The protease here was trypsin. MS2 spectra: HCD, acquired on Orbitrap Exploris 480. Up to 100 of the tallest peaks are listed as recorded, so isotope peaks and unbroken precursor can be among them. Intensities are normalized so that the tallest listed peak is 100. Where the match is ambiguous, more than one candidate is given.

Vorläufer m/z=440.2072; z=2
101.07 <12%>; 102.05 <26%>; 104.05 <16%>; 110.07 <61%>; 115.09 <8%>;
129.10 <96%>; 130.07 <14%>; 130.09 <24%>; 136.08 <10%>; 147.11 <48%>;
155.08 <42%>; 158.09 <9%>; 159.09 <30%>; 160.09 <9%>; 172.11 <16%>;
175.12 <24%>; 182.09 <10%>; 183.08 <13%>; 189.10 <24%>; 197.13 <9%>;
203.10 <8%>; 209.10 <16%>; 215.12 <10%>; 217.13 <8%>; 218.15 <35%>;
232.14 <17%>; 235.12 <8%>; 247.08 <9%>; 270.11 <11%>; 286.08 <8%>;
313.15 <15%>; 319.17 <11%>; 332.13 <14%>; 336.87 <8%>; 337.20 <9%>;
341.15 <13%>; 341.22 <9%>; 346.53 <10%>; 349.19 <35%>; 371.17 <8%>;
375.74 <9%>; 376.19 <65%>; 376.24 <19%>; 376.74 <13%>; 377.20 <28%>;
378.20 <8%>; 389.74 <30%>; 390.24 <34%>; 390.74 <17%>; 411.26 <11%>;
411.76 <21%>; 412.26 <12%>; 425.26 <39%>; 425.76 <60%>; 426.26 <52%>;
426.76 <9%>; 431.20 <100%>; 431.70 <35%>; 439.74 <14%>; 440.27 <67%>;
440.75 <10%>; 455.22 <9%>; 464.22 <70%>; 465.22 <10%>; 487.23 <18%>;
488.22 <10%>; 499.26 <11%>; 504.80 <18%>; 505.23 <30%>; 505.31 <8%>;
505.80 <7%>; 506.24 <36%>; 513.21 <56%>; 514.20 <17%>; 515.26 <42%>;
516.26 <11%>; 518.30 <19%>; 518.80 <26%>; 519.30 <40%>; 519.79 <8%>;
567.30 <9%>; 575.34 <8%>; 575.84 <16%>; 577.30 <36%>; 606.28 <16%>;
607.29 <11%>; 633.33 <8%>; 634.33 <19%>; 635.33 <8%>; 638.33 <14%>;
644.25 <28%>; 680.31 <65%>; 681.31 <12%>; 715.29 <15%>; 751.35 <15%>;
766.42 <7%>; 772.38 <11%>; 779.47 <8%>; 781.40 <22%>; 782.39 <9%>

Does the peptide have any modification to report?
The answer is no.

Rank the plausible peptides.
QACLDMAK
Match confidence: 0.99
Could also be: none in contention

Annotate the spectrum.
mz,ion
101.07,a1
104.05,imm. M
129.10,y1-H2O
130.09,y1-NH3
147.11,y1
172.11,a2
182.09,b2-H2O
183.08,b2-NH3
218.15,y2
286.08,b3-NH3
332.13,internal-CLD
349.19,y3
431.20,precursor-H2O++
431.70,precursor-H2O++ M+1
464.22,y4
465.22,y4 M+1
513.21,b5-H2O
514.20,b5-NH3
577.30,y5
644.25,b6-H2O
680.31,y6
681.31,y6 M+1
715.29,b7-H2O
751.35,y7